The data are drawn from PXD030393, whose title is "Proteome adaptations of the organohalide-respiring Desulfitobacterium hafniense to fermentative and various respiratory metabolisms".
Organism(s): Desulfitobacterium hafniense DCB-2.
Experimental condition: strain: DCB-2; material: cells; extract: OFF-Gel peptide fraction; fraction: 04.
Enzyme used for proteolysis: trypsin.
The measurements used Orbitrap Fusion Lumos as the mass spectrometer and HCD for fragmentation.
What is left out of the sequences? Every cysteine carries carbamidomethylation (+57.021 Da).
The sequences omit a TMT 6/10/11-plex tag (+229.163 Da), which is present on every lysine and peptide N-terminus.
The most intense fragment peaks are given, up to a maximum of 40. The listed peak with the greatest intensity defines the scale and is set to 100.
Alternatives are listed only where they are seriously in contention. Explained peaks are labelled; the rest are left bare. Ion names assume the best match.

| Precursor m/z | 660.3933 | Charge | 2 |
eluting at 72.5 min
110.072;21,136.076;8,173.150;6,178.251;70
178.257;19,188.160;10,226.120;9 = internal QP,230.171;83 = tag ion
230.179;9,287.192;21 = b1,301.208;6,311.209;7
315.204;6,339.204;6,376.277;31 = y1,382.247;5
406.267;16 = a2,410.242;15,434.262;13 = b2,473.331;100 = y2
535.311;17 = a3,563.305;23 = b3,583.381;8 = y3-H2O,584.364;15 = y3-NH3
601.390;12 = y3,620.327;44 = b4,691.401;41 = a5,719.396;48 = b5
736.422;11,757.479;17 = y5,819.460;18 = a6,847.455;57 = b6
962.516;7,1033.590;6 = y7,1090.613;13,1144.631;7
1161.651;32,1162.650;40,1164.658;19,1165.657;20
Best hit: GFEGVQPK
Estimated probability: 99%
Monoisotopic mass: 1318.7651 Da; Precursor error: +5.3 ppm; Backbone bonds with an ion: 7 of 7; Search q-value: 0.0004; Organism: Desulfitobacterium hafniense; Measured neutral mass: 1318.772 Da; Order taken from the database: none